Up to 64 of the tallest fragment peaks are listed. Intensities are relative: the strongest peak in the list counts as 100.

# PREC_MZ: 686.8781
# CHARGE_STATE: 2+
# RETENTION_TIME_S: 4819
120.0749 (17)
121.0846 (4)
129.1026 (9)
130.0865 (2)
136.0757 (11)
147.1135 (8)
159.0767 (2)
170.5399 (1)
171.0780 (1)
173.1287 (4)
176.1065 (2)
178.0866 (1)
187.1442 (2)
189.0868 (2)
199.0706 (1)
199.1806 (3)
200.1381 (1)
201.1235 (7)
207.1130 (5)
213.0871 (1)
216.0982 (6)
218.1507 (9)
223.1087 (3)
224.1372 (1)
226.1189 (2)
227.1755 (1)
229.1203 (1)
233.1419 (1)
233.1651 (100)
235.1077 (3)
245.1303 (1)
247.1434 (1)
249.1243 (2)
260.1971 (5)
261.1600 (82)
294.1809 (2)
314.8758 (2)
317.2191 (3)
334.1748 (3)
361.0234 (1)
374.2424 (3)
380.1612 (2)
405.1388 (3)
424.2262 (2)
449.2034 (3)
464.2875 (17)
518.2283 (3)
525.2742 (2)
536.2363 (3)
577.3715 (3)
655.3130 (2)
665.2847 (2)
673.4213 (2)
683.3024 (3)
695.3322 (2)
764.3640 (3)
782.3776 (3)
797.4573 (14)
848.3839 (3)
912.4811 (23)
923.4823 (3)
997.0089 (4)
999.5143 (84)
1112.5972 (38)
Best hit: FLISN(+0.98)GYIFVAK, probability 99%
Molecular formula: C68H101N13O17 | Precursor error: -1.6 ppm | Matched intensity: 79% | Cleavages seen: 9 of 11 | Neutral mass: 1371.742 Da
Fragment assignments: 147.1135 [y1+], 218.1507 [y2+], 317.2191 [y3+], 464.2875 [y4+], 577.3715 [y5+], 797.4573 [y7+], 912.4811 [y8+], 999.5143 [y9+], 1112.5972 [y10+], 261.1600 [b2+], 374.2424 [b3+], 129.1026 [y1-H2O+], 130.0865 [y1-NH3+], 200.1381 [y2-H2O+], 201.1235 [y2-NH3+], 233.1651 [a2+], 199.1806 [internal LI-CO], 227.1755 [internal LI], 247.1434 [internal FV], 334.1748 [internal GYI], 424.2262 [internal YIF], 449.2034 [internal N(+0.98)GYI], 136.0757 [imm Y]

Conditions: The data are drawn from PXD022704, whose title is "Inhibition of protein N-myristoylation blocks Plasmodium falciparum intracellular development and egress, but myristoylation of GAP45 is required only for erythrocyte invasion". Sample organism: Plasmodium falciparum 3D7. Recorded for this sample: strain: 3D7; material: schizont-stage parasites (saponin-lysed infected erythrocytes); treatment: vehicle (DMSO); time: 11 hours labelling, 34 to 45 hours post-invasion; medium: RPMI 1640 with Albumax II; extract: YnMyr-labelled proteins, neutravidin enriched. The protease here was trypsin. Spectra were acquired on Q Exactive.